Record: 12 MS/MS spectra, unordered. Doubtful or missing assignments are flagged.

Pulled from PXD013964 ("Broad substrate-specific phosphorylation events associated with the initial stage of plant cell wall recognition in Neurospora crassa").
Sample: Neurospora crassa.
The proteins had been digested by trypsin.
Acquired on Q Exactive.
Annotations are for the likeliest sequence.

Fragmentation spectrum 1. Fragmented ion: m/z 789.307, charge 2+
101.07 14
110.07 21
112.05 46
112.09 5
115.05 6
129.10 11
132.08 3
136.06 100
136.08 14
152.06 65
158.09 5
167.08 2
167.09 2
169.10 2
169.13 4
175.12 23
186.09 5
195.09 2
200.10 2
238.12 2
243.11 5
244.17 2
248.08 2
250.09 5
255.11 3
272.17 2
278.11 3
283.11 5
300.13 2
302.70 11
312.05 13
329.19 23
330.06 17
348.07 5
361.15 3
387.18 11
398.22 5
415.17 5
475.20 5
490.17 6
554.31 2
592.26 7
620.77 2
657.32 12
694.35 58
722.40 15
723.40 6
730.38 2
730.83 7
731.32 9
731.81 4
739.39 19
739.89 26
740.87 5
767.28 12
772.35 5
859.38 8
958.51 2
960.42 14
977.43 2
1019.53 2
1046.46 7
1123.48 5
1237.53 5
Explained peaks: 175.12 (y(1) +R); 329.19 (y(3) +PG); 115.05 (b(2) +GG); 243.11 (b(3) +Q); 300.13 (b(4) +G); 158.09 (y(1)-NH3); 398.22 (y(4)-H3PO4); 657.32 (y(6)-H3PO4); 772.35 (y(7)-H3PO4); 859.38 (y(8)-H3PO4); 960.42 (y(9)-H3PO4); 1123.48 (y(10)-H3PO4); 1237.53 (y(12)-H3PO4); 283.11 (b(4)-NH3); 101.07 (immonium Q); 112.09 (immonium R-NH3); 136.08 (immonium Y)
Plausible peptides:
1. GGQGGYTSDMQS[Phospho]PGR, 95%
PTMs: phosphorylation on S12
Elemental formula: C59H93N20O27PS
Theoretical neutral mass: 1576.5977 Da
Neutral mass: 1576.599 Da

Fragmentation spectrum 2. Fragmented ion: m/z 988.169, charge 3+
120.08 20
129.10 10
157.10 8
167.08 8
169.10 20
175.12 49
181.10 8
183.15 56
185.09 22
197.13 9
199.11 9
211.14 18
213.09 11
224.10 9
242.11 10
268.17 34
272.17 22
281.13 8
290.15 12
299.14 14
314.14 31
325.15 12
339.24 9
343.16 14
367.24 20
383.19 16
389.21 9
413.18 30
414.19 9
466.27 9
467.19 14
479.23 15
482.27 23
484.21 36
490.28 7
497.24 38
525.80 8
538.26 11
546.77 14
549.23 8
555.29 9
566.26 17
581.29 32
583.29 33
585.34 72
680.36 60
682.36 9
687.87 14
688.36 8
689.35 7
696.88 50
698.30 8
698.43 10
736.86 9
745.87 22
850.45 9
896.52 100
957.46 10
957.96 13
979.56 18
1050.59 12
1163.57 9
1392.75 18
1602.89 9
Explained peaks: 175.12 (y(1) +R); 290.15 (y(2) +D); 389.21 (y(3) +V); 585.34 (y(5) +PV); 896.52 (y(8) +PTL); 745.87 (y(14)^2); 213.09 (b(2) +DP); 314.14 (b(3) +T); 581.29 (b(6) +PAV); 680.36 (b(7) +V); 1163.57 (b(12)); 979.56 (y(9)-H3PO4); 490.28 (y(9)-H3PO4^2); 1050.59 (y(10)-H3PO4); 525.80 (y(10)-H3PO4^2); 1392.75 (y(14)-H3PO4); 696.88 (y(14)-H3PO4^2); 736.86 (y(14)-H2O^2); 1602.89 (y(16)-H3PO4); 185.09 (a(2)); 169.10 (int. PA); 181.10 (int. PT-H2O); 183.15 (int. PI-CO); 197.13 (int. VP); 199.11 (int. PT); 211.14 (int. PI); 224.10 (int. PSG-H2O); 242.11 (int. PSG); 268.17 (int. PAV); 281.13 (int. PSN-H2O); 299.14 (int. PSN); 343.16 (int. PSGT); 413.18 (int. PSNN); 466.27 (int. PTPAV); 484.21 (int. PSNNA); 583.29 (int. PSNNAV)
Plausible peptides:
1. DPTPAVVPSNNAVPIPSGTAT[Phospho]PTLPVVDR, 99%
PTMs: phosphorylation on T21
Elemental formula: C127H209N34O45P
Theoretical neutral mass: 2961.4849 Da
Neutral mass: 2961.485 Da

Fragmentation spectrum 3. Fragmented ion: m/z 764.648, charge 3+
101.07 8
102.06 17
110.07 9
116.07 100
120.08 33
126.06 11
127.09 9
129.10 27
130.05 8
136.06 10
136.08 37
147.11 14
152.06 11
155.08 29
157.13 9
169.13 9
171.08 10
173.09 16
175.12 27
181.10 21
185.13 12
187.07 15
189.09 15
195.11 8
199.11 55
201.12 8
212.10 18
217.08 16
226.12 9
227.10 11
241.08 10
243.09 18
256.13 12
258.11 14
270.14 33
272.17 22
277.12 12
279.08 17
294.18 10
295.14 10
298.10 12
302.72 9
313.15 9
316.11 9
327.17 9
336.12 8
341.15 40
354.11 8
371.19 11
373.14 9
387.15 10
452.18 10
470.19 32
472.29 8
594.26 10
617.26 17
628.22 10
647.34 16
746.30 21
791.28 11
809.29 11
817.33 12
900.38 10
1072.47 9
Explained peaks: 116.07 (y(1) +P); 217.08 (b(2) +SE); 809.29 (b(8)); 199.11 (y(2)-H3PO4); 279.08 (y(2)-H2O); 270.14 (y(3)-H3PO4); 371.19 (y(4)-H3PO4); 628.22 (b(7)-H2O); 791.28 (b(8)-H2O); 189.09 (a(2)); 212.10 (int. PGG); 258.11 (int. GEA); 298.10 (int. EGE-H2O); 316.11 (int. EGE); 336.12 (int. DGY); 341.15 (int. PGGE); 354.11 (int. TAT[Phospho]); 373.14 (int. GEAD); 387.15 (int. EGEA); 470.19 (int. PGGEE); 617.26 (int. PGGEEF); 102.06 (immonium E); 120.08 (immonium F); 136.08 (immonium Y)
Plausible peptides:
1. SEGEADGYVVPGGEEFEATAT[Phospho]P, 90%
PTMs: phosphorylation on T21
Elemental formula: C95H139N22O42P
Theoretical neutral mass: 2290.9155 Da
Neutral mass: 2290.922 Da

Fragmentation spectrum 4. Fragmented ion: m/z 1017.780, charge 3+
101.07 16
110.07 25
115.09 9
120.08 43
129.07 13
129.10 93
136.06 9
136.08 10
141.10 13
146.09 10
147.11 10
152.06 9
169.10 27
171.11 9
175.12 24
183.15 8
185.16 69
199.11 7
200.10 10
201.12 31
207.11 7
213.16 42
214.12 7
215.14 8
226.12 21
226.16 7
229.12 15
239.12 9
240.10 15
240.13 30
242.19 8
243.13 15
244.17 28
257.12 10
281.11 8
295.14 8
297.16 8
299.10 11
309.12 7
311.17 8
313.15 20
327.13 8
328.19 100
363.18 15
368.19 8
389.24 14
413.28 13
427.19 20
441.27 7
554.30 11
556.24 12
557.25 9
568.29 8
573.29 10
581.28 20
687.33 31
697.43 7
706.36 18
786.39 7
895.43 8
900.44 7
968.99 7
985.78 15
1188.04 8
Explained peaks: 389.24 (y(3) +KEL); 213.16 (b(2) +IV); 328.19 (b(3) +D); 441.27 (b(4) +I); 697.43 (b(6) +KQ); 568.29 (b(10)^2); 243.13 (y(2)-H2O); 573.29 (y(5)-H3PO4); 327.13 (y(5)-H2O^2); 687.33 (y(6)-H3PO4); 900.44 (y(8)-H3PO4); 185.16 (a(2)); 413.28 (a(4)); 101.07 (immonium Q); 110.07 (immonium H)
Plausible peptides:
1. IVDIKQEDGHMQNGTEEENVNS[Phospho]DKEL, 90%
PTMs: phosphorylation on S22
Elemental formula: C121H196N35O53PS
Theoretical neutral mass: 3050.3176 Da
Neutral mass: 3050.318 Da

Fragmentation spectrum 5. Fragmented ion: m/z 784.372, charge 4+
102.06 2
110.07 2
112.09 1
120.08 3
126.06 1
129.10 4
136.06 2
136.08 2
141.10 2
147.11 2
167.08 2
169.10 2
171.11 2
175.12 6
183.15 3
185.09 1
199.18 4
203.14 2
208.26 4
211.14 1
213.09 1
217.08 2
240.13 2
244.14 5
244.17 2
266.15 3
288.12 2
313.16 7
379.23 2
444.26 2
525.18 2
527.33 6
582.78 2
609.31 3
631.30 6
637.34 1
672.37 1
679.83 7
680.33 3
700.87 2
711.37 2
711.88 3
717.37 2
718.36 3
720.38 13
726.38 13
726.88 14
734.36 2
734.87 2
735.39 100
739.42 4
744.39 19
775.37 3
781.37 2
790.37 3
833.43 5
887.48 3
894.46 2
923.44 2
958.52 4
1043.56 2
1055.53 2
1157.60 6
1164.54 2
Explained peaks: 175.12 (y(1) +R); 444.26 (y(4) +PAT); 672.37 (y(6) +EV); 711.37 (y(13)^2); 894.46 (y(17)-H3PO4^2); 102.06 (immonium E); 110.07 (immonium H); 112.09 (immonium R-NH3); 711.88 (y(13)^2 13C)
Plausible peptides:
1. GNS[Phospho]RQDSLTIPLS[Phospho]PSVANHNTIEVPATR, 15%
2. GNSRQDS[Phospho]LTIPLS[Phospho]PSVANHNTIEVPATR, 10%
3. GNSRQDSLT[Phospho]IPLS[Phospho]PSVANHNTIEVPATR, 10%
4. GNSRQDSLTIPLS[Phospho]PS[Phospho]VANHNTIEVPATR, 5%
Too few site-determining ions to place the modification firmly.
Neutral mass: 3133.459 Da

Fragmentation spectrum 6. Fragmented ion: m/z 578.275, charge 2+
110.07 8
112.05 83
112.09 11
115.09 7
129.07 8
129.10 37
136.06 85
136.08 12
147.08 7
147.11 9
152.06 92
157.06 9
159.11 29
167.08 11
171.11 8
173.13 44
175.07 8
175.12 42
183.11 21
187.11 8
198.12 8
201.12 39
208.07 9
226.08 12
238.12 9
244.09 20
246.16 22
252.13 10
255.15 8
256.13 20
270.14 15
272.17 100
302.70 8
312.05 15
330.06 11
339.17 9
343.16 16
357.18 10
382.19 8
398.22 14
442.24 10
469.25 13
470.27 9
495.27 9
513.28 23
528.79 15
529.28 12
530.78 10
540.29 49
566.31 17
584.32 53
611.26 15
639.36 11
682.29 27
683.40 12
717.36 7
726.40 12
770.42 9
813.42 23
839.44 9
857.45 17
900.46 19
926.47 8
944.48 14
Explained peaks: 175.12 (y(1) +R); 272.17 (y(2) +P); 611.26 (y(5) +ATS[Phospho]); 682.29 (y(6) +A); 201.12 (b(2) +IS); 255.15 (y(2)-NH3); 442.24 (y(4)-H3PO4); 513.28 (y(5)-H3PO4); 584.32 (y(6)-H3PO4); 770.42 (y(8)-H3PO4); 857.45 (y(9)-H3PO4); 944.48 (y(10)-H3PO4); 183.11 (b(2)-H2O); 270.14 (b(3)-H2O); 357.18 (b(4)-H2O); 173.13 (a(2)); 112.09 (immonium R-NH3)
Plausible peptides:
1. ISSSVAATS[Phospho]PR, 95%
PTMs: phosphorylation on S9
Elemental formula: C44H79N14O20P
Theoretical neutral mass: 1154.5333 Da
Neutral mass: 1154.535 Da

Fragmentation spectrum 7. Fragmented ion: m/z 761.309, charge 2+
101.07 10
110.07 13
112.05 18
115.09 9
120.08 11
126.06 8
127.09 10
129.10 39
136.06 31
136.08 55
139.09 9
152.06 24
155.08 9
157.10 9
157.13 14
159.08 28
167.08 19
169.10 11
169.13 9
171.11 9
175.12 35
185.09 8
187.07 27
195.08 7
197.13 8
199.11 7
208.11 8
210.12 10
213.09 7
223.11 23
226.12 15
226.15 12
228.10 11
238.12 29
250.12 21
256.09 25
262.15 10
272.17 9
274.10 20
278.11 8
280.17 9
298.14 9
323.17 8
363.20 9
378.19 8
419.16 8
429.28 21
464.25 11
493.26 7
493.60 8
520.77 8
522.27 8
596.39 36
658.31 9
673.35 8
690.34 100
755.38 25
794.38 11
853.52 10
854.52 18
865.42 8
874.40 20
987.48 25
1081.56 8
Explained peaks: 175.12 (y(1) +R); 262.15 (y(2) +S); 363.20 (y(3) +T); 464.25 (y(4) +T); 690.34 (y(6) +PE); 187.07 (b(2) +DA); 274.10 (b(3) +S); 874.40 (y(8)-H3PO4); 987.48 (y(9)-H3PO4); 256.09 (b(3)-H2O); 419.16 (b(4)-H2O); 159.08 (a(2)); 136.08 (immonium Y)
Plausible peptides:
1. DASYLS[Phospho]DPETTSR, 99%
PTMs: phosphorylation on S6
Elemental formula: C59H93N16O29P
Theoretical neutral mass: 1520.6032 Da
Neutral mass: 1520.603 Da

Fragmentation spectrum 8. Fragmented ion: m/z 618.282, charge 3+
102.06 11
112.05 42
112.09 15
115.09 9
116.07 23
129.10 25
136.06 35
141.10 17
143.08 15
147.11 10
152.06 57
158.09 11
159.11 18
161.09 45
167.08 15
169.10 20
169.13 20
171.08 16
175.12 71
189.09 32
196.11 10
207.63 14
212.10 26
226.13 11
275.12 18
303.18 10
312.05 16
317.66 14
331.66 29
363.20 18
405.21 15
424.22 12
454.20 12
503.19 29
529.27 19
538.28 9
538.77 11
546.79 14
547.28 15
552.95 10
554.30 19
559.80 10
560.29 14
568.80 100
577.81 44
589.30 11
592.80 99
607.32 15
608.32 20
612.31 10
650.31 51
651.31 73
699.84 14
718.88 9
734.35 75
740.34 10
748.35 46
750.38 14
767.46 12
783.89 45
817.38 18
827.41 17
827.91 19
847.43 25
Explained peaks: 175.12 (y(1) +R); 363.20 (y(3) +ST); 589.30 (y(5) +PE); 817.38 (y(7) +PM); 592.80 (y(11)^2); 650.31 (y(12)^2 +D); 699.84 (y(13)^2 +V); 189.09 (b(2) +TS); 158.09 (y(1)-NH3); 734.35 (y(14)-H3PO4^2); 783.89 (y(15)-H3PO4^2); 827.41 (y(16)-H3PO4^2); 171.08 (b(2)-H2O); 740.34 (b(15)-H3PO4^2); 161.09 (a(2)); 212.10 (int. GGP); 102.06 (immonium E); 112.09 (immonium R-NH3); 827.91 (y(16)-H3PO4^2 13C)
Plausible peptides:
1. TSVS[Phospho]VDGGPRPMPESTR, 99%
PTMs: phosphorylation on S4
Elemental formula: C72H122N23O30PS
Theoretical neutral mass: 1851.8186 Da
Neutral mass: 1851.824 Da

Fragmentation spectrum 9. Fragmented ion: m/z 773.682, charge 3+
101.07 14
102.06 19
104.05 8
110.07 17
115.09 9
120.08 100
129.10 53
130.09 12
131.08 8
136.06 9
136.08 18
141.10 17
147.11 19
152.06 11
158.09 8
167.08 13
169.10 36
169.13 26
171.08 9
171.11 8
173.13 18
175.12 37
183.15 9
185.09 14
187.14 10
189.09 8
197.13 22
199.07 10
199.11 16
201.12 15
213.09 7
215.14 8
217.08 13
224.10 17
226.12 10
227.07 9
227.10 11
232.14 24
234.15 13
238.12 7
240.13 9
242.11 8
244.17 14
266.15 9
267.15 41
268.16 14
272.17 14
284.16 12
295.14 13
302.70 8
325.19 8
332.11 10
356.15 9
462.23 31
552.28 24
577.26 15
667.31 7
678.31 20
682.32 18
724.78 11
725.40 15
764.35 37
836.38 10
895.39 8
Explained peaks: 175.12 (y(1) +R); 226.12 (y(3)^2 +FE); 552.28 (y(4) +T); 667.31 (y(5) +D); 764.35 (y(6) +P); 895.39 (y(7) +M); 158.09 (y(1)-NH3); 242.11 (b(3)-H2O); 131.08 (a(2)); 101.07 (immonium Q); 102.06 (immonium E); 104.05 (immonium M); 120.08 (immonium F)
Plausible peptides:
1. ASTIQS[Phospho]PVKDTSEMPDTFER, 45%
2. ASTIQSPVKDTS[Phospho]EMPDTFER, 20%
3. ASTIQSPVKDT[Phospho]SEMPDTFER, 10%
4. AS[Phospho]TIQSPVKDTSEMPDTFER, 5%
Too few site-determining ions to place the modification firmly.
Neutral mass: 2318.024 Da

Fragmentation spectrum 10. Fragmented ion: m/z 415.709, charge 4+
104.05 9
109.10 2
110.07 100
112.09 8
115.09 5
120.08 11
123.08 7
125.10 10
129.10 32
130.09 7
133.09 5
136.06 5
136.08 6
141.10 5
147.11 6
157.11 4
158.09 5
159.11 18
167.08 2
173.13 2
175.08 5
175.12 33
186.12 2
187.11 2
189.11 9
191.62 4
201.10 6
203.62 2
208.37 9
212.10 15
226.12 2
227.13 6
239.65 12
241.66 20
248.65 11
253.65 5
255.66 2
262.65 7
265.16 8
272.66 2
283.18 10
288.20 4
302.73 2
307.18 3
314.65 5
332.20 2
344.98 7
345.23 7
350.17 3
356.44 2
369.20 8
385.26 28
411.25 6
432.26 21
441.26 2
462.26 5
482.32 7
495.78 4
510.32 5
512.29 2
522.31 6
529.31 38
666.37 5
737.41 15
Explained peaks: 175.12 (y(1) +R); 288.20 (y(2) +I); 345.23 (y(3) +G); 432.26 (y(4) +S); 529.31 (y(5) +P); 265.16 (y(5)^2); 666.37 (y(6) +H); 495.78 (y(9)^2 +PNL); 157.11 (y(1)-H2O); 158.09 (y(1)-NH3); 512.29 (y(5)-NH3); 441.26 (b(4)-H3PO4); 104.05 (immonium M); 110.07 (immonium H); 112.09 (immonium R-NH3)
Plausible peptides:
1. RKSS[Phospho]MPNLHPSGIR, 50%
2. RKS[Phospho]SMPNLHPSGIR, 45%
Too few site-determining ions to place the modification firmly.
Neutral mass: 1658.807 Da

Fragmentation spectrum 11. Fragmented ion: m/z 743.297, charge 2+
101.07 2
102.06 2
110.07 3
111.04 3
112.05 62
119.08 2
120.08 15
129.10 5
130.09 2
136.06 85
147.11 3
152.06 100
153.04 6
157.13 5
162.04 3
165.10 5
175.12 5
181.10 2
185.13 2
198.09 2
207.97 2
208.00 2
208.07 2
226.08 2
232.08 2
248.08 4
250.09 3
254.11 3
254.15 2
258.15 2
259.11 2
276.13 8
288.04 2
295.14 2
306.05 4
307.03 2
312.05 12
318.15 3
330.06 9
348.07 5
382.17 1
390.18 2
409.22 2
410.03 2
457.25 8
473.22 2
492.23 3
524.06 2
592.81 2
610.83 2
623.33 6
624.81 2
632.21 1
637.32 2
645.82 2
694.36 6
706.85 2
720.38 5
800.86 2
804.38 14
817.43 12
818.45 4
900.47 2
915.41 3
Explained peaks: 175.12 (y(1) +R); 457.25 (y(5)); 915.41 (y(9)); 276.13 (b(2) +FQ); 390.18 (b(3) +N); 623.33 (y(7)-H3PO4); 720.38 (y(8)-H3PO4); 817.43 (y(9)-H3PO4); 409.22 (y(9)-H3PO4^2); 259.11 (b(2)-NH3); 473.22 (b(4)-H3PO4); 101.07 (immonium Q); 120.08 (immonium F)
Plausible peptides:
1. FQNT[Phospho]PPPS[Phospho]PGGAR, 90%
PTMs: phosphorylation on T4 and phosphorylation on S8
Elemental formula: C58H90N18O24P2
Theoretical neutral mass: 1484.5851 Da
Neutral mass: 1484.579 Da

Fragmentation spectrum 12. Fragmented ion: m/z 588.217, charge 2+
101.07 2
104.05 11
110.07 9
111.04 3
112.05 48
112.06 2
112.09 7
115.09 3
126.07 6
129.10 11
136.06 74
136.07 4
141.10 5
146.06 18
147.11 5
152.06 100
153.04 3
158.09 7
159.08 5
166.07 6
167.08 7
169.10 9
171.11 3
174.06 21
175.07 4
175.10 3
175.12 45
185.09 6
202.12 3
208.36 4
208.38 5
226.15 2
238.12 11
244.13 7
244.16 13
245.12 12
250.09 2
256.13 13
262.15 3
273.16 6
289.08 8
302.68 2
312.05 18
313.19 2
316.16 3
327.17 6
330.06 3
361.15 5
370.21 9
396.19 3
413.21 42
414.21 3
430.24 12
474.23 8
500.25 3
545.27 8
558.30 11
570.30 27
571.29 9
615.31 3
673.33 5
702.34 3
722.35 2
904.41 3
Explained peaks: 147.11 (y(1) +K); 244.16 (y(2) +P); 174.06 (b(1) +[Acetyl]-M); 289.08 (b(2) +D); 129.10 (y(1)-H2O); 226.15 (y(2)-H2O); 313.19 (y(3)-H3PO4); 615.31 (y(6)-H3PO4); 702.34 (y(7)-H3PO4); 904.41 (y(9)-H3PO4); 146.06 (a(1)); 101.07 (immonium Q); 104.05 (immonium M)
Plausible peptides:
1. [Acetyl]-MDSSSSQS[Phospho]PK, 70%
2. [Acetyl]-MDSS[Phospho]SSQSPK, 5%
3. [Acetyl]-MDSSS[Phospho]SQSPK, 5%
Too few site-determining ions to place the modification firmly.
Neutral mass: 1174.419 Da